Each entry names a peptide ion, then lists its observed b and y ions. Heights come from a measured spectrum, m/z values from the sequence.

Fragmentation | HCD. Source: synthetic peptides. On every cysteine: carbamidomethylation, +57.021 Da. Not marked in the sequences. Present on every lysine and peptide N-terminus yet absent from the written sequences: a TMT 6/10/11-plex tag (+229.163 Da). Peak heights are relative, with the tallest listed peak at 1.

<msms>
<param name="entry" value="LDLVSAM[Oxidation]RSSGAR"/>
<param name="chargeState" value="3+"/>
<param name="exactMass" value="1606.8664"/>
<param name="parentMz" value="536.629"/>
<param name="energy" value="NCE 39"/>
<peaks>
<p m_z="175.119" i="0.625" assignment="y1"/>
<p m_z="317.175" i="0.125" assignment="y6^2+"/>
<p m_z="343.254" i="0.125" assignment="b1"/>
<p m_z="390.210" i="0.250" assignment="y4"/>
<p m_z="458.281" i="1.000" assignment="b2"/>
<p m_z="477.242" i="0.375" assignment="y5"/>
<p m_z="571.365" i="0.875" assignment="b3"/>
<p m_z="670.434" i="0.375" assignment="b4"/>
<p m_z="757.466" i="0.125" assignment="b5"/>
</peaks>
</msms>

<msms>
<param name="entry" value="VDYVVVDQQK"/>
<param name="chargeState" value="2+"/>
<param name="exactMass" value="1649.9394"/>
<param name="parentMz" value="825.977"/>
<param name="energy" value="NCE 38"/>
<peaks>
<p m_z="329.239" i="0.340" assignment="b1"/>
<p m_z="376.276" i="0.630" assignment="y1"/>
<p m_z="444.266" i="1.000" assignment="b2"/>
<p m_z="504.334" i="0.270" assignment="y2"/>
<p m_z="607.329" i="0.620" assignment="b3"/>
<p m_z="632.393" i="0.480" assignment="y3"/>
<p m_z="706.397" i="0.640" assignment="b4"/>
<p m_z="747.420" i="0.330" assignment="y4"/>
<p m_z="805.466" i="0.490" assignment="b5"/>
<p m_z="846.488" i="0.240" assignment="y5"/>
<p m_z="904.534" i="0.140" assignment="b6"/>
<p m_z="945.557" i="0.300" assignment="y6"/>
<p m_z="1019.561" i="0.390" assignment="b7"/>
<p m_z="1322.715" i="0.110" assignment="y9"/>
</peaks>
</msms>

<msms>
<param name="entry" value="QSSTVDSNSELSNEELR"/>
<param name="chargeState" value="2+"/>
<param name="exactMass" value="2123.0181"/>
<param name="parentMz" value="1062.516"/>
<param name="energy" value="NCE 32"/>
<peaks>
<p m_z="175.119" i="0.310" assignment="y1"/>
<p m_z="288.203" i="0.350" assignment="y2"/>
<p m_z="358.229" i="0.530" assignment="b1"/>
<p m_z="417.246" i="0.160" assignment="y3"/>
<p m_z="445.261" i="0.200" assignment="b2"/>
<p m_z="532.293" i="0.140" assignment="b3"/>
<p m_z="546.288" i="0.050" assignment="y4"/>
<p m_z="633.341" i="0.230" assignment="b4"/>
<p m_z="660.331" i="0.050" assignment="y5"/>
<p m_z="732.409" i="0.250" assignment="b5"/>
<p m_z="747.363" i="0.150" assignment="y6"/>
<p m_z="847.436" i="1.000" assignment="b6"/>
<p m_z="860.447" i="0.230" assignment="y7"/>
<p m_z="934.468" i="0.070" assignment="b7"/>
<p m_z="989.490" i="0.050" assignment="y8"/>
<p m_z="1048.511" i="0.100" assignment="b8"/>
<p m_z="1076.522" i="0.070" assignment="y9"/>
<p m_z="1135.543" i="0.060" assignment="b9"/>
<p m_z="1190.565" i="0.050" assignment="y10"/>
<p m_z="1264.585" i="0.170" assignment="b10"/>
<p m_z="1277.597" i="0.590" assignment="y11"/>
<p m_z="1377.670" i="0.070" assignment="b11"/>
<p m_z="1392.624" i="0.110" assignment="y12"/>
<p m_z="1491.692" i="0.050" assignment="y13"/>
<p m_z="1766.804" i="0.050" assignment="y16"/>
</peaks>
</msms>

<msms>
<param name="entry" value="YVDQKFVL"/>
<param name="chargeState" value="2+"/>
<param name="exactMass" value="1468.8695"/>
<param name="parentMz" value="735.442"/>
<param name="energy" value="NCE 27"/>
<peaks>
<p m_z="393.234" i="0.150" assignment="b1"/>
<p m_z="492.302" i="0.090" assignment="b2"/>
<p m_z="546.826" i="0.150" assignment="b5^2+"/>
<p m_z="607.329" i="0.480" assignment="b3"/>
<p m_z="620.361" i="0.370" assignment="b6^2+"/>
<p m_z="669.895" i="1.000" assignment="b7^2+"/>
<p m_z="863.555" i="0.280" assignment="y5"/>
<p m_z="978.582" i="0.060" assignment="y6"/>
<p m_z="1077.651" i="0.060" assignment="y7"/>
</peaks>
</msms>

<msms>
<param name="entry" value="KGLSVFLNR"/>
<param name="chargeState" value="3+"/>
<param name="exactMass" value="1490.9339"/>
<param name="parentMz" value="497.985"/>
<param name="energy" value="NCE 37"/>
<peaks>
<p m_z="175.119" i="0.470" assignment="y1"/>
<p m_z="289.162" i="0.060" assignment="y2"/>
<p m_z="294.218" i="0.070" assignment="b1^2+"/>
<p m_z="322.728" i="0.130" assignment="b2^2+"/>
<p m_z="379.270" i="0.120" assignment="b3^2+"/>
<p m_z="402.246" i="0.070" assignment="y3"/>
<p m_z="422.786" i="0.480" assignment="b4^2+"/>
<p m_z="472.321" i="0.790" assignment="b5^2+"/>
<p m_z="545.855" i="1.000" assignment="b6^2+"/>
<p m_z="549.314" i="0.180" assignment="y4"/>
<p m_z="602.397" i="0.260" assignment="b7^2+"/>
<p m_z="648.383" i="0.120" assignment="y5"/>
<p m_z="659.418" i="0.300" assignment="b8^2+"/>
<p m_z="735.415" i="0.310" assignment="y6"/>
<p m_z="757.534" i="0.030" assignment="b3"/>
<p m_z="844.566" i="0.050" assignment="b4"/>
<p m_z="848.499" i="0.060" assignment="y7"/>
<p m_z="905.520" i="0.360" assignment="y8"/>
<p m_z="943.634" i="0.050" assignment="b5"/>
<p m_z="1090.703" i="0.070" assignment="b6"/>
</peaks>
</msms>

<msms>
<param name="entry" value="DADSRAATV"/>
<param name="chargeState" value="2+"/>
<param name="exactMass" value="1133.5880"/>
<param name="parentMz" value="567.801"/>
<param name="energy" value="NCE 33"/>
<peaks>
<p m_z="219.134" i="0.120" assignment="y2"/>
<p m_z="345.197" i="0.084" assignment="b1"/>
<p m_z="387.701" i="0.145" assignment="b5^2+"/>
<p m_z="416.234" i="0.036" assignment="b2"/>
<p m_z="423.219" i="0.036" assignment="b6^2+"/>
<p m_z="458.738" i="0.072" assignment="b7^2+"/>
<p m_z="509.262" i="0.096" assignment="b8^2+"/>
<p m_z="531.261" i="1.000" assignment="b3"/>
<p m_z="604.341" i="0.916" assignment="y6"/>
<p m_z="618.293" i="0.024" assignment="b4"/>
<p m_z="719.368" i="0.036" assignment="y7"/>
<p m_z="790.405" i="0.096" assignment="y8"/>
</peaks>
</msms>

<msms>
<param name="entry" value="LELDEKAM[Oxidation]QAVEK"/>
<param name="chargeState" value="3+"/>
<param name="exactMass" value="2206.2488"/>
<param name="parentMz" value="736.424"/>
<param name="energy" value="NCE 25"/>
<peaks>
<p m_z="343.254" i="0.143" assignment="b1"/>
<p m_z="376.276" i="0.286" assignment="y1"/>
<p m_z="472.297" i="0.143" assignment="b2"/>
<p m_z="505.318" i="0.286" assignment="y2"/>
<p m_z="604.387" i="0.286" assignment="y3"/>
<p m_z="629.376" i="0.143" assignment="b7^2+"/>
<p m_z="675.424" i="0.143" assignment="y4"/>
<p m_z="689.910" i="0.143" assignment="y8^2+"/>
<p m_z="700.408" i="0.714" assignment="b4"/>
<p m_z="702.894" i="0.286" assignment="b8^2+"/>
<p m_z="754.431" i="1.000" assignment="y9^2+"/>
<p m_z="766.923" i="0.286" assignment="b9^2+"/>
<p m_z="802.442" i="0.286" assignment="b10^2+"/>
<p m_z="803.482" i="0.143" assignment="y5"/>
<p m_z="851.976" i="0.286" assignment="b11^2+"/>
<p m_z="933.008" i="0.286" assignment="y12^2+"/>
</peaks>
</msms>

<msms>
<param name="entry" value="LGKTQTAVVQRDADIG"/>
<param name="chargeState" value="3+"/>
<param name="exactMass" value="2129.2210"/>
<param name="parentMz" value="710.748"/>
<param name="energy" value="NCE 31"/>
<peaks>
<p m_z="189.123" i="0.105" assignment="y2"/>
<p m_z="343.254" i="0.263" assignment="b1"/>
<p m_z="379.270" i="0.211" assignment="b3^2+"/>
<p m_z="429.794" i="0.158" assignment="b4^2+"/>
<p m_z="493.824" i="0.526" assignment="b5^2+"/>
<p m_z="544.347" i="0.474" assignment="b6^2+"/>
<p m_z="579.866" i="0.579" assignment="b7^2+"/>
<p m_z="629.400" i="0.632" assignment="b8^2+"/>
<p m_z="678.934" i="1.000" assignment="b9^2+"/>
<p m_z="742.964" i="0.211" assignment="b10^2+"/>
<p m_z="774.374" i="0.105" assignment="y7"/>
<p m_z="873.442" i="0.211" assignment="y8"/>
<p m_z="894.494" i="0.474" assignment="y15^2+"/>
<p m_z="971.560" i="0.053" assignment="b14^2+"/>
<p m_z="972.511" i="0.158" assignment="y9"/>
<p m_z="1043.548" i="0.158" assignment="y10"/>
<p m_z="1144.596" i="0.105" assignment="y11"/>
</peaks>
</msms>

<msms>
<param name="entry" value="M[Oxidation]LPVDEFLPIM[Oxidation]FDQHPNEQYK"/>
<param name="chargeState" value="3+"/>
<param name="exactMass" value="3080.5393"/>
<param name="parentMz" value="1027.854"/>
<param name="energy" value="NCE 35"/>
<peaks>
<p m_z="376.276" i="0.220" assignment="y1"/>
<p m_z="377.206" i="0.130" assignment="b1"/>
<p m_z="490.290" i="0.130" assignment="b2"/>
<p m_z="504.272" i="0.050" assignment="y6^2+"/>
<p m_z="539.339" i="0.120" assignment="y2"/>
<p m_z="572.801" i="0.040" assignment="y7^2+"/>
<p m_z="667.398" i="0.090" assignment="y3"/>
<p m_z="686.411" i="0.050" assignment="b4"/>
<p m_z="694.344" i="0.020" assignment="y9^2+"/>
<p m_z="767.878" i="0.020" assignment="y10^2+"/>
<p m_z="796.440" i="0.070" assignment="y4"/>
<p m_z="801.438" i="0.110" assignment="b5"/>
<p m_z="910.483" i="0.090" assignment="y5"/>
<p m_z="930.480" i="0.150" assignment="b6"/>
<p m_z="946.464" i="0.050" assignment="y13^2+"/>
<p m_z="1007.536" i="1.000" assignment="y6"/>
<p m_z="1077.549" i="0.180" assignment="b7"/>
<p m_z="1144.595" i="0.070" assignment="y7"/>
<p m_z="1190.633" i="0.210" assignment="b8"/>
<p m_z="1272.653" i="0.040" assignment="y8"/>
<p m_z="1387.680" i="0.040" assignment="y9"/>
<p m_z="1400.770" i="0.030" assignment="b10"/>
<p m_z="1534.749" i="0.030" assignment="y10"/>
<p m_z="1681.784" i="0.020" assignment="y11"/>
</peaks>
</msms>

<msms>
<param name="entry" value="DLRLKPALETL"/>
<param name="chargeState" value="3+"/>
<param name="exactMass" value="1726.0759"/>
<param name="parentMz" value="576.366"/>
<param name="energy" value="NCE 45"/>
<peaks>
<p m_z="132.102" i="0.370" assignment="y1"/>
<p m_z="233.150" i="0.330" assignment="y2"/>
<p m_z="307.695" i="0.140" assignment="b3^2+"/>
<p m_z="345.197" i="1.000" assignment="b1"/>
<p m_z="458.281" i="0.120" assignment="b2"/>
<p m_z="542.866" i="0.050" assignment="b5^2+"/>
<p m_z="591.392" i="0.170" assignment="b6^2+"/>
<p m_z="614.382" i="0.080" assignment="b3"/>
<p m_z="626.911" i="0.220" assignment="b7^2+"/>
<p m_z="635.408" i="0.090" assignment="y9^2+"/>
<p m_z="683.453" i="0.120" assignment="b8^2+"/>
<p m_z="691.950" i="0.120" assignment="y10^2+"/>
<p m_z="727.466" i="0.160" assignment="b4"/>
<p m_z="747.974" i="0.040" assignment="b9^2+"/>
</peaks>
</msms>

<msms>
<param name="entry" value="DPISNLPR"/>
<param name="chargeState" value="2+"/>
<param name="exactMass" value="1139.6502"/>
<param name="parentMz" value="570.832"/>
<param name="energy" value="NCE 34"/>
<peaks>
<p m_z="175.119" i="0.110" assignment="y1"/>
<p m_z="272.172" i="0.140" assignment="y2"/>
<p m_z="345.197" i="1.000" assignment="b1"/>
<p m_z="385.256" i="0.030" assignment="y3"/>
<p m_z="398.737" i="0.020" assignment="y7^2+"/>
<p m_z="442.250" i="0.030" assignment="b2"/>
<p m_z="499.299" i="0.020" assignment="y4"/>
<p m_z="555.334" i="0.060" assignment="b3"/>
<p m_z="586.331" i="0.030" assignment="y5"/>
<p m_z="642.366" i="0.030" assignment="b4"/>
<p m_z="756.409" i="0.130" assignment="b5"/>
<p m_z="796.468" i="0.430" assignment="y7"/>
<p m_z="869.493" i="0.090" assignment="b6"/>
</peaks>
</msms>